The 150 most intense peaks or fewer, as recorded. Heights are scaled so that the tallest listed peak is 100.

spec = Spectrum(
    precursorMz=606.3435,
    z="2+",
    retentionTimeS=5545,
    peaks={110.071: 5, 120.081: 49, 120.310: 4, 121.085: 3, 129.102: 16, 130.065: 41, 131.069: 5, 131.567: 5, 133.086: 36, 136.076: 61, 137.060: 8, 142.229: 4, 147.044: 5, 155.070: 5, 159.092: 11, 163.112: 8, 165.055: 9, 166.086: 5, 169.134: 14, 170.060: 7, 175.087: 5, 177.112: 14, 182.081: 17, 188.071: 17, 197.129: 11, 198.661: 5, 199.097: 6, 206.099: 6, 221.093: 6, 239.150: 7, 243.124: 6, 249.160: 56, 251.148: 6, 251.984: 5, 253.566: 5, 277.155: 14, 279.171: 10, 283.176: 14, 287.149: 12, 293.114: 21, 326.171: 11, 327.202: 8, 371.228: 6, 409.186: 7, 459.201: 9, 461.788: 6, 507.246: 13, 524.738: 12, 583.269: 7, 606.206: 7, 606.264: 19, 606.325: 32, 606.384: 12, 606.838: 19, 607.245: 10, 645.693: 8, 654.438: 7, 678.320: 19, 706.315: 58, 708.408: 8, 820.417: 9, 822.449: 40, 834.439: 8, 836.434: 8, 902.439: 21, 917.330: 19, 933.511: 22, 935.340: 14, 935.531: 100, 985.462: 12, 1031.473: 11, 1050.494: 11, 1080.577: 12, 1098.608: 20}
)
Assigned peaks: y2+ +FL at 279.171, y6+ at 708.408, y7+ +N at 822.449, y8+ +I at 935.531, y9+ +Y at 1098.608, b2+ +IY at 277.155, b7+ at 834.439, b8+ +V at 933.511, b9+ +F at 1080.577, a2+ at 249.160, imm(F) at 120.081, imm(Y) at 136.076, imm(F) M+1 at 121.085
Assignment: IYINSRSVFL (almost certain)
Elemental formula: C57H90N14O15 | Theoretical neutral mass: 1210.6710 Da | Mass error: +1.2 ppm | Cleavages seen: 7 of 9 | Protein's organism: Homo sapiens | Observed mass: 1210.672 Da

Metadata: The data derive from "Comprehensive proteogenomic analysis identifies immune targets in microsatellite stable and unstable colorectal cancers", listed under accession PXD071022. The sample comes from Homo sapiens. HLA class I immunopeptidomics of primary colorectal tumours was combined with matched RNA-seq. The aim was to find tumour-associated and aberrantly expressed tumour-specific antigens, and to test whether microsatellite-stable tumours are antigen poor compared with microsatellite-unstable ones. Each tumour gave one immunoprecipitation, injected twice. Digestion protocol: none (no protease). Acquisition instrument: Orbitrap Ascend.